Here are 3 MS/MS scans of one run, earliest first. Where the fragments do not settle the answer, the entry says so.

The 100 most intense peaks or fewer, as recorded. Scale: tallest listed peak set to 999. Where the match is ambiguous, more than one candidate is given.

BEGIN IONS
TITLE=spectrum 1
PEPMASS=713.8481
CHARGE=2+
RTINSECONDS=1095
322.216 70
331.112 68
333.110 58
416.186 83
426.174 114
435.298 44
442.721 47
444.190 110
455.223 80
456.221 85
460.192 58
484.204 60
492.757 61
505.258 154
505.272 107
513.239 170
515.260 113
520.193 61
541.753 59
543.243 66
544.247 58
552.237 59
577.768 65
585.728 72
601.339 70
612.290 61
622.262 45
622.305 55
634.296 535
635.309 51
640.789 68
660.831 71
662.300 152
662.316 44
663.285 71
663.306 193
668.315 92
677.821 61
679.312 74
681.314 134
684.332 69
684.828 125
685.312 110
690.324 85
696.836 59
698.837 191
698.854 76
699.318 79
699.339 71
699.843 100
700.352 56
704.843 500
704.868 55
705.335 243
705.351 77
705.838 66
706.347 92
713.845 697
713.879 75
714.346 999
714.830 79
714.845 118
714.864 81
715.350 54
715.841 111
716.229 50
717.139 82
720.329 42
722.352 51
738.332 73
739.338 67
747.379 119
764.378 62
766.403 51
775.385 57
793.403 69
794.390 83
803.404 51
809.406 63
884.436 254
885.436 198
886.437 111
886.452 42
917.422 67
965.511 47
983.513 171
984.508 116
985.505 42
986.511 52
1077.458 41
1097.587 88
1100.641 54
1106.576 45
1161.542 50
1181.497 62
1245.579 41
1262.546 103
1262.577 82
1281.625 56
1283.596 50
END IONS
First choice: ST[-18.0106]C[+57.0215]LVHIEGDSVK (55%) / S[-18.0106]TC[+57.0215]LVHIEGDSVK (35%)
Same sequence; the site is what is uncertain.
Measured neutral mass: 1425.682 Da
Identified fragments under the best match:
714.346 prec²⁺ iso1
713.845 prec²⁺
634.296 y6
704.843 prec-H2O²⁺
884.436 y8
705.335 prec-NH3²⁺
885.436 y8 iso1
983.513 y9
505.258 y5
662.300 b6-H2O
747.379 y7
714.845 prec²⁺ iso2
984.508 y9 iso1
426.174 b4-H2O
886.437 y8 iso2
444.190 b4
456.221 int. T[-18.0106]C[+57.0215]LV
1262.577 b12-H2O
705.351 prec-H2O²⁺ iso1
793.403 b7
331.112 b3
640.789 b12²⁺
705.838 prec-NH3²⁺ iso1
1181.497 b11
775.385 b7-H2O
715.350 prec²⁺ iso3
986.511 y9 iso3
442.721 y8²⁺
965.511 y9-H2O
985.505 y9 iso2

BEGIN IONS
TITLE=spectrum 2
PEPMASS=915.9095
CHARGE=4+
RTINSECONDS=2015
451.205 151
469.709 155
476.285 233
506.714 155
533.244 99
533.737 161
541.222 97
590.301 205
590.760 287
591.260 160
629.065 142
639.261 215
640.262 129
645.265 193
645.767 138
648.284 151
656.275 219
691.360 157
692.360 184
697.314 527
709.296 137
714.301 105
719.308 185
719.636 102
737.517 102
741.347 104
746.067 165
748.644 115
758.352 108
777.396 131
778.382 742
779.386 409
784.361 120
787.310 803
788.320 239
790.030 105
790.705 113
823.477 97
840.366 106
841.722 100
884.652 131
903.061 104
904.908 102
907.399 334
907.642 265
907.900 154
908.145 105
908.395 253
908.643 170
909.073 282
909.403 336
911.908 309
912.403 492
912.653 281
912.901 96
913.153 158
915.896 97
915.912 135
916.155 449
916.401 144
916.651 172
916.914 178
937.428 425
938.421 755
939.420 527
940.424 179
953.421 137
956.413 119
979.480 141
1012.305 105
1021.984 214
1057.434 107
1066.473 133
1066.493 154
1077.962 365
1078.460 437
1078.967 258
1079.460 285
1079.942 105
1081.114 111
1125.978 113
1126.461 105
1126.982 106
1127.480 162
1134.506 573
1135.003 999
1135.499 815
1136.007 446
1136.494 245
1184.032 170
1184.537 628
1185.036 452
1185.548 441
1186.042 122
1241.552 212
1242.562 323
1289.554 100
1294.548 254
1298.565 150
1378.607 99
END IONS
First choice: C[+57.0215]IHSSAMPQNYQDSLGHEVIVNNQC[+57.0215]STN[+0.9840]SLQK (80%) / C[+57.0215]IHSSAMPQNYQDSLGHEVIVNNQC[+57.0215]STNSLQ[+0.9840]K (10%)
Same sequence; the site is what is uncertain.
Measured neutral mass: 3659.609 Da
Identified fragments under the best match:
1135.003 b20²⁺ iso1
1135.499 b20²⁺ iso2
787.310 b7
938.421 y8
778.382 y7
1134.506 b20²⁺
697.314 y12²⁺
939.420 y8 iso1
1136.007 b20²⁺ iso3
1078.460 b19²⁺ iso1
779.386 y7 iso1
1077.962 b19²⁺
590.760 y10²⁺
1079.460 b19²⁺ iso3
1078.967 b19²⁺ iso2
1294.548 y11
788.320 b7 iso1
656.275 b6
639.261 y11-NH3²⁺
590.301 y5
645.265 b11²⁺
940.424 y8 iso2
1184.032 b21²⁺
533.737 y9²⁺
591.260 y10²⁺ iso1
691.360 y6
469.709 y8²⁺
506.714 b9²⁺
1066.493 y9
645.767 b11²⁺ iso1
709.296 b12²⁺
915.912 prec⁴⁺
1125.978 b20-NH3²⁺
1126.461 b10
1289.554 b11

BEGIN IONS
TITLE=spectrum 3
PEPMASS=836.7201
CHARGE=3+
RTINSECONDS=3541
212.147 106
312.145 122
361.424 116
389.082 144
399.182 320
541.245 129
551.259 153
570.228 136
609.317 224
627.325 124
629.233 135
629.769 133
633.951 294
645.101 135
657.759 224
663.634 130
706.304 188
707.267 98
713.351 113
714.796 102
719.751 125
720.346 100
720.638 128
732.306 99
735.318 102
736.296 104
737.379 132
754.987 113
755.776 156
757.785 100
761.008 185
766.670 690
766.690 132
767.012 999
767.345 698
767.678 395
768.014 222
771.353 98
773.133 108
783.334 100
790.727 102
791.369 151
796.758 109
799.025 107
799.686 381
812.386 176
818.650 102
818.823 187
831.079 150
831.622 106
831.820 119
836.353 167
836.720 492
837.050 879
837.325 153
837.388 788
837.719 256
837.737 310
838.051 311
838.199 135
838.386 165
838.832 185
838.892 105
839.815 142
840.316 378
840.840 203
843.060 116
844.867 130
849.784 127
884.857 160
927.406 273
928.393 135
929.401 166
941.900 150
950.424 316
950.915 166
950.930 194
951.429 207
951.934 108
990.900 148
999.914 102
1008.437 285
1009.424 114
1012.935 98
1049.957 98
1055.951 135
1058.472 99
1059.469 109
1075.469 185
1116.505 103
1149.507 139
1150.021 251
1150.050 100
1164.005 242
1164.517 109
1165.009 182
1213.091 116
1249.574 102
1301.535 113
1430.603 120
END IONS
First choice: IPS[-18.0106]ITDPNFINNC[+57.0215]LDAHNEWR (25%) / IPSIT[-18.0106]DPNFINNC[+57.0215]LDAHNEWR (10%) / IPSITD[-18.0106]PNFINNC[+57.0215]LDAHNEWR (5%)
Same sequence; the site is what is uncertain.
Measured neutral mass: 2507.138 Da
Identified fragments under the best match:
837.050 prec³⁺ iso1
837.388 prec³⁺ iso2
836.720 prec³⁺
950.424 y15²⁺
927.406 y7
837.719 prec³⁺ iso3
609.317 b6
951.429 y15²⁺ iso2
950.930 y15²⁺ iso1
706.304 y11-NH3²⁺
812.386 y6
941.900 y15-NH3²⁺
1149.507 y19²⁺
844.867 y13²⁺
951.934 y15²⁺ iso3
799.025 y20³⁺
714.796 y11²⁺
1058.472 y17²⁺
771.353 y12²⁺
1049.957 y17-NH3²⁺

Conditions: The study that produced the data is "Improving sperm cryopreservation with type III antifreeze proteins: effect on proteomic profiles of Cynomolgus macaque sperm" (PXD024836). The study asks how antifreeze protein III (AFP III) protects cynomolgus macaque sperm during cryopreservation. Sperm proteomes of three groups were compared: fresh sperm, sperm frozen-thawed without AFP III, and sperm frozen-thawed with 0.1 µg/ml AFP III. Conditions of this sample: organism: Macaca fascicularis; material: sperm. Digest: trypsin. MS instrument: timsTOF Pro.